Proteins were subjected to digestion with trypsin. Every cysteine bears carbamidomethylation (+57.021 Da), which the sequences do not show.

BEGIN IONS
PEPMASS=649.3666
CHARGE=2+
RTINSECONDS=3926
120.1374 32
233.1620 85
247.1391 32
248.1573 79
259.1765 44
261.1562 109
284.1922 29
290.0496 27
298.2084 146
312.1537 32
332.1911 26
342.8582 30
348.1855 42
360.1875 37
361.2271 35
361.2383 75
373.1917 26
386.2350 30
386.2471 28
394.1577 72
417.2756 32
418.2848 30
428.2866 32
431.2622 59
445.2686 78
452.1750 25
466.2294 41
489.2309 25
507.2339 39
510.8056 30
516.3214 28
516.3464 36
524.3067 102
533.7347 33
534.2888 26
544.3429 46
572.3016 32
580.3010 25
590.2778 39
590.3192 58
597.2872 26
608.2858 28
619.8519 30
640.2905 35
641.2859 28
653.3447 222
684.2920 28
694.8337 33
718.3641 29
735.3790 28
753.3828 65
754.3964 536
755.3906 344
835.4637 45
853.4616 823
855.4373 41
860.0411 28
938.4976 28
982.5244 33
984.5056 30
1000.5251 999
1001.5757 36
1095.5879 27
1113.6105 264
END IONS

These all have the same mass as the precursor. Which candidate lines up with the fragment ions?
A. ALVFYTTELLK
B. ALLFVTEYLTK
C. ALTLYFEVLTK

The answer is B. The matched b and y ions number 3 for A, 10 for B and 3 for C.

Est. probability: 99%
Annotated peaks:
  233.1620 LF-CO internal
  248.1573 y2
  261.1562 LF internal
  298.2084 b3
  348.1855 FVT internal
  361.2383 y3
  394.1577 TEY internal
  445.2686 b4
  516.3464 a5
  524.3067 y4
  544.3429 b5
  653.3447 y5
  754.3964 y6
  835.4637 y7-H2O
  853.4616 y7
  982.5244 y8-H2O
  1000.5251 y8
  1095.5879 y9-H2O
  1113.6105 y9